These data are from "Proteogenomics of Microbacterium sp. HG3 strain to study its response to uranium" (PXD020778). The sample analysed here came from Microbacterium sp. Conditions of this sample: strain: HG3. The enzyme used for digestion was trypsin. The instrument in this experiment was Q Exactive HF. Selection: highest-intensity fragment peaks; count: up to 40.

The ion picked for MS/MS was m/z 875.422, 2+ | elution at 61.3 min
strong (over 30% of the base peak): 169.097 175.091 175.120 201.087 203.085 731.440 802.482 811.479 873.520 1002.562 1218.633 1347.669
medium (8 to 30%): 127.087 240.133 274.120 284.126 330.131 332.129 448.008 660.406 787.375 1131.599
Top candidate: AMAEESEEAAATVTALR
Probability: 0.99
Modified residues: none
Chemical formula: C71H120N20O29S
Monoisotopic mass: 1748.8251 Da
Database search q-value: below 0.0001
Residues whose order the peaks leave open: A1-M2, T12-L16
Peak assignments:
y9 873.520
b2 203.085
y12 1218.633
y8 802.482
y10 1002.562
y7 731.440
internal-AE 201.087
y1 175.120
y13 1347.669
a2 175.091
y6 660.406
b3 274.120
y11 1131.599
internal-AEE 330.131
internal-MAE 332.129